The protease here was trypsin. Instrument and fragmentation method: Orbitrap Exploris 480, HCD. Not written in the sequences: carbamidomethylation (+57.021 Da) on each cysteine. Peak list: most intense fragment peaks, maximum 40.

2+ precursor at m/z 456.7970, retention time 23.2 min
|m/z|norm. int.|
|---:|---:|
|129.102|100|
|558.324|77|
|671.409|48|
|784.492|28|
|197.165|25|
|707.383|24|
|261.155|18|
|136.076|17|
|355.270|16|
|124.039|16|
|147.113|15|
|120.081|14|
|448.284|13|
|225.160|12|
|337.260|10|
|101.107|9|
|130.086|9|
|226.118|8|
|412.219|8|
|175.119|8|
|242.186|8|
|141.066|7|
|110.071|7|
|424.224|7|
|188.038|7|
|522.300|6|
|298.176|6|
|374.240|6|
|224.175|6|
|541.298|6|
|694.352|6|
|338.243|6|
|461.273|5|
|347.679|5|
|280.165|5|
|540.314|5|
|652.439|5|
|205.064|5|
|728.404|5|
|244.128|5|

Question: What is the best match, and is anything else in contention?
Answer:
- KLLPSINK (99%)

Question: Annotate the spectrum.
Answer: 101.107 [a1] | 129.102 [y1-H2O] | 130.086 [y1-NH3] | 147.113 [y1] | 224.175 [b2-H2O] | 225.160 [b2-NH3] | 242.186 [b2] | 244.128 [y2-NH3] | 261.155 [y2] | 280.165 [int. LPS-H2O] | 298.176 [int. LPS] | 337.260 [b3-H2O] | 338.243 [b3-NH3] | 355.270 [b3] | 374.240 [y3] | 412.219 [int. PSIN] | 448.284 [prec-NH3^2] | 461.273 [y4] | 540.314 [y5-H2O] | 541.298 [y5-NH3] | 558.324 [y5] | 652.439 [b6] | 671.409 [y6] | 784.492 [y7]

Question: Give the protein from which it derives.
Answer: ATP synthase subunit b (atpF, A0A2A2UCC3, Streptomyces albidoflavus), residues 37 to 44.